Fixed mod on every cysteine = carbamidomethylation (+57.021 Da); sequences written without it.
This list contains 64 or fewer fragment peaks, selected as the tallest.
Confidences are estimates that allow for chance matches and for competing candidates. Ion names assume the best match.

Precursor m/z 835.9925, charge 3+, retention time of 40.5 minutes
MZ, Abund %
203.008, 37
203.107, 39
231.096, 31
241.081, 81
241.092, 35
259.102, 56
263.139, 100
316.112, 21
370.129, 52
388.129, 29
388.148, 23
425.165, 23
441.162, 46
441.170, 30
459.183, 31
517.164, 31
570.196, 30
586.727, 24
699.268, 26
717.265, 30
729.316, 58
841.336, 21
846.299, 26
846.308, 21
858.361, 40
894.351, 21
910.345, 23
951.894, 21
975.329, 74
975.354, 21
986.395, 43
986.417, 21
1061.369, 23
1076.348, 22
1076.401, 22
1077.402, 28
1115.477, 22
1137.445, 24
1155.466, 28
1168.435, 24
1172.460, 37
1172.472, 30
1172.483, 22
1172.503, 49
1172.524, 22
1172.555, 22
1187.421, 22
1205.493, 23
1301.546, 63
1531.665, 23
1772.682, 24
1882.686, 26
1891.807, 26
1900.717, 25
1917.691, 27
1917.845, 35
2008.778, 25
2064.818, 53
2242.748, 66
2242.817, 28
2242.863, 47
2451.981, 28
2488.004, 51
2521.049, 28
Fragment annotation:
a2	231.096
b2-H2O	241.081
y2	263.139
internal EEG	316.112
b3-H2O	370.129
b3	388.129
b4-H2O	441.162
b5-H2O	570.196
b6	717.265
y7-NH3	841.336
b7	846.299
y7	858.361
b8	975.354
y8	986.417
b9	1076.401
b9 isotope	1077.402
y9	1115.477
y10-NH3	1155.466
y10	1172.503
b10-H2O	1187.421
y11	1301.546
y15-NH3	1772.682
y16-H2O	1900.717
Interpretation: EEEAEEEETEEGEQEQSHNPF [99%]
Modified residues: none; Elemental formula: C101H144N26O49; Monoisotopic mass: 2504.9575 Da; Bond coverage: 11 of 20; Measured neutral mass: 2504.956 Da

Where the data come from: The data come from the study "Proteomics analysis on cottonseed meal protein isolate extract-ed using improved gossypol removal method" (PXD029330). Sampled organism(s): Gossypium hirsutum. The study developed an alkaline extraction with an acidified ethanol gossypol-removal step to make a cottonseed meal protein isolate fit for human food. Label-free shotgun proteomics compared the isolate before and after gossypol removal, with three biological replicates each. Digestibility fractions from an in vitro pepsin and trypsin/chymotrypsin assay were also profiled. Conditions of this sample: material: cottonseed meal protein isolate; treatment: gossypol removal (phosphoric acid in ethanol). Protease: trypsin. Run on TripleTOF 6600.